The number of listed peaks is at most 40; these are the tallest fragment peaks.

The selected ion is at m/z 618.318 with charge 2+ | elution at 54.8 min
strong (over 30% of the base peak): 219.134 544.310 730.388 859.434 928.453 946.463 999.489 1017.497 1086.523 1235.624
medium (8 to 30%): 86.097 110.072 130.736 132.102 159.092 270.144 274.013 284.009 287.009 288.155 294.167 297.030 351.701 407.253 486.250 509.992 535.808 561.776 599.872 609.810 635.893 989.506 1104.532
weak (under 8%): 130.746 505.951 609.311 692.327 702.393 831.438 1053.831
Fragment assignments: imm. L/I at 86.10; imm. H at 110.07; y1 at 132.10; imm. W at 159.09; y2 at 219.13; b2 at 294.17; b3 at 407.25; b4 at 544.31; parent-18^2 at 609.31; parent-17^2 at 609.81; y6 at 692.33; a5 at 702.39; b5 at 730.39; a6 at 831.44; b6 at 859.43; b7-18 at 928.45; b7 at 946.46; a8 at 989.51; b8-18 at 999.49; b8 at 1017.50; b9-18 at 1086.52; b9 at 1104.53; parent at 1235.62
Possible identities:
1) HRIHWESASL (0.99)
Modified residues: none
Chemical formula: C55H82N18O15
Calculated mass: 1234.6207 Da
Share of listed intensity explained: 76%
Cleavages seen: 8 of 9
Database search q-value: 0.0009
Protein match: Complement C3 (C3, P01024)
Location: 1309-1318
Species: Homo sapiens
Stretches of unproven order: H1-R2

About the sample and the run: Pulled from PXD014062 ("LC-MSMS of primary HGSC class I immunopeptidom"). The sample derives from Homo sapiens. The sample: material: ovarian tumor tissue; clinical group: high-grade serous ovarian carcinoma; extract: MHC class I immunoprecipitated peptides (W6/32). The peptides were measured without protease digestion. The instrument used was Q Exactive HF.